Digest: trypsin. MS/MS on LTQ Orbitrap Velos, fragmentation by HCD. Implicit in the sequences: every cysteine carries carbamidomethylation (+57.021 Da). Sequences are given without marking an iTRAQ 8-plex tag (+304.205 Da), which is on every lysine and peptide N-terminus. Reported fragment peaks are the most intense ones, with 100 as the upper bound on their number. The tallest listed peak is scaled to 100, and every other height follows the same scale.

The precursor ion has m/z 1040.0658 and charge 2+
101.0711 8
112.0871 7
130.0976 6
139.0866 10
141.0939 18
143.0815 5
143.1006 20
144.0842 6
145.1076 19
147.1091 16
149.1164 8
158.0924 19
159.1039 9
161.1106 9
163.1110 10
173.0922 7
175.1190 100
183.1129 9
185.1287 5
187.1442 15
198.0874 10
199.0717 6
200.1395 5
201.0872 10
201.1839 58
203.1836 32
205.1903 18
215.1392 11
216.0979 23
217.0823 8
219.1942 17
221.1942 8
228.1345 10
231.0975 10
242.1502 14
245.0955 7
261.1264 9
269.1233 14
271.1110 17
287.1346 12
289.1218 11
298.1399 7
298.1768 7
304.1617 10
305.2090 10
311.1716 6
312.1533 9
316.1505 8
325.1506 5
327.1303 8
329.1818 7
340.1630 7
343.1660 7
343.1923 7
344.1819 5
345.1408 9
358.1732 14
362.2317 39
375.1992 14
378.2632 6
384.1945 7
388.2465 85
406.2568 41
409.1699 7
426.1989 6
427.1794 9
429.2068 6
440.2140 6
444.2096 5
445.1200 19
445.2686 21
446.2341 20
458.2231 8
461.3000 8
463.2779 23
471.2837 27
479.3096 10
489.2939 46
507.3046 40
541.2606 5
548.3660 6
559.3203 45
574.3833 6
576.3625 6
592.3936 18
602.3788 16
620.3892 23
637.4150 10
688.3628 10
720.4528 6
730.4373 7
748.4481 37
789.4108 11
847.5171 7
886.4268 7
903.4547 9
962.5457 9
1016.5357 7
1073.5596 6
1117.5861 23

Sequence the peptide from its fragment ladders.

Neutral mass 2078.117 Da (precursor m/z 1040.0658, 2+).

y ladder, read from the C-terminal end, beginning with water plus a proton (19.018):
y1 175.1190: +156.1012 = R
y2 304.1617: +129.0427 = E
y3 375.1992: +71.0375 = A
y4 446.2341: +71.0349 = A
y5 559.3203: +113.0862 = L/I
y6 688.3628: +129.0425 = E
y7 789.4108: +101.0480 = T
y8 903.4547: +114.0439 = N
y9 1016.5357: +113.0810 = L/I
y10 1117.5861: +101.0504 = T
Delta mass, final y ion to intact peptide (MH+): 961.54 = unidentified residues

In the b series, reading runs from the N-terminus and begins at a proton (1.007):
b1 406.2568: +405.2495 = T with the terminal +304.21
b2 507.3046: +101.0478 = T
b3 620.3892: +113.0846 = L/I
b4 748.4481: +128.0589 = Q
b5 847.5171: +99.0690 = V
b6 962.5457: +115.0286 = D

Answer: the peptide is TTLQVDTLNTELAAER, with calculated mass 2078.116 Da. The ladders do not distinguish L from I.

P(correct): 0.99
Fragment assignments:
175.1190,y1
304.1617,y2
375.1992,y3
446.2341,y4
559.3203,y5
688.3628,y6
789.4108,y7
903.4547,y8
1016.5357,y9
1117.5861,y10
406.2568,b1
507.3046,b2
620.3892,b3
748.4481,b4
847.5171,b5
962.5457,b6
158.0924,y1-NH3
287.1346,y2-NH3
358.1732,y3-NH3
429.2068,y4-NH3
886.4268,y8-NH3
489.2939,b2-H2O
602.3788,b3-H2O
730.4373,b4-H2O
378.2632,a1
479.3096,a2
592.3936,a3
720.4528,a4
298.1399,int(VDT-H2O)
311.1716,int(TLN-H2O)
316.1505,int(VDT)
327.1303,int(NTE-H2O)
329.1818,int(TLN)
343.1660,int(QVD)
343.1923,int(TLQ)
344.1819,int(TEL)
345.1408,int(NTE)
444.2096,int(QVDT)
458.2231,int(LNTE)
101.0711,imm Q
112.0871,imm R-NH3
305.2090,intact tag